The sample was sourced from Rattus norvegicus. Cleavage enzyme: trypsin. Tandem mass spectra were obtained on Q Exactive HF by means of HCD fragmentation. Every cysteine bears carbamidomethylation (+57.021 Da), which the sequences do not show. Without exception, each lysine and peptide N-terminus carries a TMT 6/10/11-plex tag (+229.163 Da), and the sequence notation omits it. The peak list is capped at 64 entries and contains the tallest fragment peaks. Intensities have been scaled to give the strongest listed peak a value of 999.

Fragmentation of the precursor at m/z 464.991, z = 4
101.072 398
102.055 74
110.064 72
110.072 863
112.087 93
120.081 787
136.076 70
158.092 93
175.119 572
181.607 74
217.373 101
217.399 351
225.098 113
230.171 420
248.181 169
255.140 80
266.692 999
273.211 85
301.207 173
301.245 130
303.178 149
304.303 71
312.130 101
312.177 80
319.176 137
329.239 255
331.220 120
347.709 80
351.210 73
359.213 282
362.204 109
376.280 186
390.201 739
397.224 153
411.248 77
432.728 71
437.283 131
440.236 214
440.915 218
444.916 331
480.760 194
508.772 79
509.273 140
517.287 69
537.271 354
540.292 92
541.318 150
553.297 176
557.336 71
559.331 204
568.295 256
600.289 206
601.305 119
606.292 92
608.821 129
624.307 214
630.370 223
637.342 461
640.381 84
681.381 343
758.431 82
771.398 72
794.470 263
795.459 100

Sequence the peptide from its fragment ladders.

The neutral mass is 1855.935 Da for the 4+ precursor at m/z 464.991.

y ladder from the C-terminus, baseline water + proton = 19.018:
y1 175.119: +156.101 = R
y2 303.178: +128.059 = Q
y3 440.236: +137.058 = H
y4 568.295: +128.059 = Q
y5 681.381: +113.086 = L/I
y6 794.470: +113.089 = L/I
Going from the last y ion to the whole peptide (MH+): 1062.47 = a stretch of undetermined residues

In the b series, reading runs from the N-terminus and begins at a proton (1.007):
b1 390.201: +389.194 = C(+57.02) with the terminal +229.16
b2 537.271: +147.070 = F
b3 624.307: +87.036 = S

Across the two ladders, b 624.307 to the complement of y 794.470: 439.17 = a stretch of undetermined residues

From these steps alone: CFS[439.17]LLQHQR. Read L as L or I.

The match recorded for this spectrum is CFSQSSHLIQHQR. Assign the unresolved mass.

439.17: QSSH, 439.182 by calculation
The peptide's calculated mass is 1855.931 Da.

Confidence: firm
What each peak is: {"H immonium": 110.072, "F immonium": 120.081, "b1": 390.201, "y1": 175.119, "whole tag": 230.171, "Q immonium": 101.072, "b2": 537.271, "y5": 681.381, "y6": 794.470, "y4": 568.295, "b3": 624.307, "y3": 440.236, "y9(2+)": 553.297, "y2": 303.178, "a2": 509.273, "y10-17(2+)": 608.821, "SH internal": 225.098, "a1": 362.204, "SSH internal": 312.130, "y1-17": 158.092, "R-17 immonium": 112.087, "b3-18": 606.292}